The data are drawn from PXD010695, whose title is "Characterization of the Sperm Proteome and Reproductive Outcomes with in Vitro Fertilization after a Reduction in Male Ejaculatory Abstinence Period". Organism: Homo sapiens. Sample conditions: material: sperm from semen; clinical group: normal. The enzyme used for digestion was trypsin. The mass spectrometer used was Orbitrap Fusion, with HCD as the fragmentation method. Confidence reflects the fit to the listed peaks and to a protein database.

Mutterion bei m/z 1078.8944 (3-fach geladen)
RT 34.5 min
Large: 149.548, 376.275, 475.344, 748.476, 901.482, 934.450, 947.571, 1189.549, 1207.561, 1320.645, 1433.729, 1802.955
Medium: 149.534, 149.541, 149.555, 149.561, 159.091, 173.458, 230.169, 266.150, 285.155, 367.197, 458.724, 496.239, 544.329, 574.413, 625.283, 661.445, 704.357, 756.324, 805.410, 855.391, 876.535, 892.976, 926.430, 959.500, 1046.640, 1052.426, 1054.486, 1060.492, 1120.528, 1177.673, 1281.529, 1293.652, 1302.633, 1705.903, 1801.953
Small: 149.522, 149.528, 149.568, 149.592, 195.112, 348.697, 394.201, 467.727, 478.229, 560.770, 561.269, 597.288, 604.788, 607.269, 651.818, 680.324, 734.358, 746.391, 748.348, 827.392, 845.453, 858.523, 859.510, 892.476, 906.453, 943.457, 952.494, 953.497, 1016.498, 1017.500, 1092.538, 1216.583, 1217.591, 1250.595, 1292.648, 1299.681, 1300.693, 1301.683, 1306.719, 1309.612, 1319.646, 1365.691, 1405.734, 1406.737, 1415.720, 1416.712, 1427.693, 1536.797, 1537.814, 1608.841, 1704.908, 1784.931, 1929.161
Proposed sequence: (tmt)-SLNC(cam)TEWSLLPPATEEMVAQSSVVK(tmt), probability 0.99
PTMs: a TMT 6/10/11-plex tag on the N-terminus, carbamidomethylation on C4 and a TMT 6/10/11-plex tag on K25
Precursor error: -3.2 ppm
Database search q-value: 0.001
Protein match: Radial spoke head protein 9 homolog (RSPH9, Q9H1X1)
Organism: Homo sapiens
Specificity: one end was not made by the enzyme
Marked peaks:
- 376.275: y1
- 475.344: y2
- 574.413: y3
- 661.445: y4
- 748.476: y5
- 876.535: y6
- 947.571: y7
- 1046.640: y8
- 1177.673: y9
- 1306.719: y10
- 1704.908: y14
- 1801.953: y15
- 901.482: y15++
- 544.329: b3
- 704.357: b4
- 805.410: b5
- 934.450: b6
- 1120.528: b7
- 1207.561: b8
- 1320.645: b9
- 1433.729: b10
- 858.523: y6-H2O
- 859.510: y6-NH3
- 1784.931: y15-NH3
- 892.476: y15-H2O++
- 892.976: y15-NH3++
- 1189.549: b8-H2O
- 1302.633: b9-H2O
- 1415.720: b10-H2O
- 1416.712: b10-NH3
- 906.453: a6
- 1092.538: a7
- 1292.648: a9
- 1405.734: a10
- 195.112: internal-PP
- 266.150: internal-PPA
- 367.197: internal-PPAT
- 496.239: internal-PPATE
- 625.283: internal-PPATEE
- 159.091: W immonium
- 230.169: whole tag
- 1293.652: a9 M+1
- 1406.737: a10 M+1
- 1705.903: y14 M+1
- 1802.955: y15 M+1